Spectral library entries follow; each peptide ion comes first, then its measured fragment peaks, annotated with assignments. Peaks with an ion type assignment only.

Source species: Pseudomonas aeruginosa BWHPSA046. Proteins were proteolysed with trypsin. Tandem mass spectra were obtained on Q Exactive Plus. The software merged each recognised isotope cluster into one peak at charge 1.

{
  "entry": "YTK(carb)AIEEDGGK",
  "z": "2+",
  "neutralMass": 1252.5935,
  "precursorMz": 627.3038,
  "m_z": [129.103, 130.086, 136.076, 147.113, 204.135, 237.123, 247.108, 255.144, 261.155, 265.117, 273.156, 374.176, 376.183, 401.181, 418.209, 419.200, 486.736, 487.210, 490.227, 495.254, 505.225, 507.257, 616.260, 618.306, 634.267, 747.350, 749.390, 818.389, 972.459, 989.481],
  "rel_int": [392, 45, 652, 71, 29, 355, 37, 37, 283, 145, 26, 37, 84, 54, 106, 34, 40, 28, 28, 23, 150, 25, 30, 49, 523, 620, 23, 1000, 324, 48],
  "label": ["y_1-H2O+", "y_1-NH3+", "imm. Y", "y_1+", "y_2+", "a_2+", "b_2-H2O+", "internal TK(carb)-H2O", "y_3+", "b_2+", "internal TK(carb)", "y_7++", "y_4+", "y_8-NH3++", "b_3-H2O+", "b_3-NH3+", "y_9-NH3++", "y_5-H2O+", "b_4-NH3+", "y_9++", "y_5+", "b_4+", "y_6-H2O+", "parent-H2O++", "y_6+", "y_7+", "b_6+", "y_8+", "y_9-NH3+", "y_9+"]
}
How sure: 90%

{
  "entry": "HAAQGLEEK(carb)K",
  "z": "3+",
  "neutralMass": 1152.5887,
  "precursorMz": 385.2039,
  "m_z": [84.045, 84.081, 86.097, 101.072, 102.056, 110.071, 129.102, 130.086, 147.113, 204.603, 209.104, 262.131, 301.188, 318.215, 430.237, 437.229, 465.219, 559.274, 576.300, 578.306],
  "rel_int": [279, 225, 1000, 159, 96, 279, 247, 80, 143, 138, 224, 67, 57, 67, 59, 47, 682, 102, 94, 44],
  "label": ["imm. E-H2O", "imm. K-NH3", "imm. L/I", "imm. Q", "imm. E", "imm. H", "y_1-H2O+", "y_1-NH3+", "y_1+", "b_4++", "b_2+", "b_3-H2O+", "y_2-NH3+", "y_2+", "y_3-NH3+", "a_5+", "b_5+", "y_4-NH3+", "y_4+", "b_6+"]
}
How sure: 90%